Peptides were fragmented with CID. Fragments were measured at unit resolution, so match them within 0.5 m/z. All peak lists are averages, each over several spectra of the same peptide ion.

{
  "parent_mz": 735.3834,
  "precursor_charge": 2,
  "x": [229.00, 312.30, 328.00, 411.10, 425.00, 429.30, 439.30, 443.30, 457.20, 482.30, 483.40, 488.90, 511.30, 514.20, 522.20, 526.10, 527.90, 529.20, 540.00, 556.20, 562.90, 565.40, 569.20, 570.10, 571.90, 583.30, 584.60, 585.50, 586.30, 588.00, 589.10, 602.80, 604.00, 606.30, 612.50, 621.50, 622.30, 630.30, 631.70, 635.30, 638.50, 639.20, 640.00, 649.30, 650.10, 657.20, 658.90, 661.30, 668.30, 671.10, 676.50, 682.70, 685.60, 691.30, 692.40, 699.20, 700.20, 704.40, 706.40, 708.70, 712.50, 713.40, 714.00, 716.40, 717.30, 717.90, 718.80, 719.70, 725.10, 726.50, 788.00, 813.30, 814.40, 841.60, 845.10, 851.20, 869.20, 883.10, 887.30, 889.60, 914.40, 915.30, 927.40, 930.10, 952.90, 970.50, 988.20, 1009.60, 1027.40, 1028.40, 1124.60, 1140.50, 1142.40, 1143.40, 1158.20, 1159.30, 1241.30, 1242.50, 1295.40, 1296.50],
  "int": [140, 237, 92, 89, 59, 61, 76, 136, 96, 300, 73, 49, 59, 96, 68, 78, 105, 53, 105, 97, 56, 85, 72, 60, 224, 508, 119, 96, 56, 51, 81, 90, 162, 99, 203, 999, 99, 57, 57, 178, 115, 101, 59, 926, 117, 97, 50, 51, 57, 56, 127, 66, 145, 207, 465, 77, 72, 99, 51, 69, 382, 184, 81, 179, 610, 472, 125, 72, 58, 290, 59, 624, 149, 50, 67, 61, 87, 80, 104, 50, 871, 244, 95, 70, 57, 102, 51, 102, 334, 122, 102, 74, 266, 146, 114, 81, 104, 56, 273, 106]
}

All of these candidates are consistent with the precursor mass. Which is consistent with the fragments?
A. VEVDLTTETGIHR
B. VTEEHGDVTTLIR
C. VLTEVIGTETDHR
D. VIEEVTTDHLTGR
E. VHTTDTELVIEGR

The peptide is VEVDLTTETGIHR (A).

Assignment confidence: firm, 99%
Labelled peaks:
229.00  b2
312.30  y2
328.00  b3
443.30  b4
482.30  y4
483.40  y4 M+1
514.20  y9^2
556.20  b5
571.90  y10^2
583.30  y5
621.50  y11^2
639.20  b6-H2O
657.20  b6
712.50  y6
713.40  y6 M+1
726.50  parent-H2O^2
813.30  y7
814.40  y7 M+1
887.30  b8
914.40  y8
915.30  y8 M+1
970.50  b9-H2O
1027.40  y9
1028.40  y9 M+1
1124.60  y10-H2O
1140.50  b11-H2O
1142.40  y10
1143.40  y10 M+1
1295.40  b12
1296.50  b12 M+1